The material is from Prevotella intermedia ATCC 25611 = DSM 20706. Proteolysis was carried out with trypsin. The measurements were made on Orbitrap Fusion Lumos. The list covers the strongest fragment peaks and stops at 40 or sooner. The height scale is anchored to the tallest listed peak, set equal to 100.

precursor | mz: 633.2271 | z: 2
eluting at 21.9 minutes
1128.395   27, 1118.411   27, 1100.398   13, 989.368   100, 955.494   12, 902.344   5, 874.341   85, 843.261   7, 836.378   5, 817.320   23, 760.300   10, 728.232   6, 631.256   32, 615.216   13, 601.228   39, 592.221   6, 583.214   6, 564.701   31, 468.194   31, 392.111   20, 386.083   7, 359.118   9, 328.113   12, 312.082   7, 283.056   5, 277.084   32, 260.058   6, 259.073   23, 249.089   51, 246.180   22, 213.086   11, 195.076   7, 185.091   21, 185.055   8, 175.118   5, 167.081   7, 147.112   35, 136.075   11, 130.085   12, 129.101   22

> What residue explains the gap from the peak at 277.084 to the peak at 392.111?
Between the peaks lies a gap of 115.027, matching aspartate (D), for which the residue mass is 115.027.

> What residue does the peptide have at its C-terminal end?
Lysine, symbol K.

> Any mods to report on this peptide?
Yes, as follows: oxidation on M1 and cysteinylation on C8.

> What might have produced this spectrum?
M[Oxidation]EDGGEYC[Cysteinyl]VK
Conf.: highly likely

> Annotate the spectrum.
y1-H2O (129.101) | y1-NH3 (130.085) | imm. Y (136.075) | y1 (147.112) | b2-CH4SO (213.086) | y2 (246.180) | a2 (249.089) | b2-H2O (259.073) | b2 (277.084) | b3-CH4SO (328.113) | internal EDGG (359.118) | internal YC[Cysteinyl] (386.083) | b3 (392.111) | y3 (468.194) | precursor-CH4SO++ (601.228) | y4 (631.256) | y5 (760.300) | y6 (817.320) | y7 (874.341) | y8 (989.368) | y9-H2O (1100.398) | y9 (1118.411)

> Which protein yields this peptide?
Peptidase (CTM50_07805, A0A246EVP6), residues 697 to 706; number of other genes with the same peptide: 12.